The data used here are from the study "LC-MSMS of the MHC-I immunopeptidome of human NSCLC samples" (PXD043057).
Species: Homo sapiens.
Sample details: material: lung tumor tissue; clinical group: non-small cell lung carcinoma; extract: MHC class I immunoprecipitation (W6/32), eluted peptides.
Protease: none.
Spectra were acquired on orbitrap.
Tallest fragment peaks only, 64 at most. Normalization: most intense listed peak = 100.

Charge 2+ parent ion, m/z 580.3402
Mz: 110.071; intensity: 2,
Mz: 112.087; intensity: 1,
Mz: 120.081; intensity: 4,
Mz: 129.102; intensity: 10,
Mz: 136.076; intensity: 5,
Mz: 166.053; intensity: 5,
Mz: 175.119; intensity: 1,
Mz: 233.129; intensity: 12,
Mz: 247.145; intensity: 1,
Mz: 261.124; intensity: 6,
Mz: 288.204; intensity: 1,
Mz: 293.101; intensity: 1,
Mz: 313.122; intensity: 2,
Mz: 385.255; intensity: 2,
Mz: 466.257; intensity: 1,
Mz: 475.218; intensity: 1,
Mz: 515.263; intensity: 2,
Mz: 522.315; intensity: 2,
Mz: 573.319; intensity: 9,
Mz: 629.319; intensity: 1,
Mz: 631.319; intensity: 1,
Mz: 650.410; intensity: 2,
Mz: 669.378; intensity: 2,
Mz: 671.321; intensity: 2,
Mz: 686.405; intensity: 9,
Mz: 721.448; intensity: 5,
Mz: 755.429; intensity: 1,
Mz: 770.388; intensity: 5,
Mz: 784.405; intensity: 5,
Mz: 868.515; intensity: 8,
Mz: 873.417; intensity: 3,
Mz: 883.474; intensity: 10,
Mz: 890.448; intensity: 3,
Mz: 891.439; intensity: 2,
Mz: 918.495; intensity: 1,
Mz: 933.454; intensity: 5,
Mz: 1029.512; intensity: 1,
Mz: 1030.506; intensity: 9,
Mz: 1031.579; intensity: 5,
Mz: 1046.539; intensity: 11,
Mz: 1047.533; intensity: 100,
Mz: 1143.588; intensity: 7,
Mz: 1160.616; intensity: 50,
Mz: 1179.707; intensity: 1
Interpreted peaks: H immonium at 110.071, R-NH3 immonium at 112.087, F immonium at 120.081, Y immonium at 136.076, y2 at 288.204, y3 at 385.255, y4 at 522.315, y5 at 650.410, y6 at 721.448, y7 at 868.515, y8 at 1031.579
Putative peptide: KYFAKHPRL (highly likely)
Calculated monoisotopic mass: 1158.6662 Da | Cleavages seen: 7 of 8 | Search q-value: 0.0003 | Protein match: Utrophin (UTRN, P46939) | Observed mass: 1158.666 Da | Residues whose order the peaks leave open: R8-L9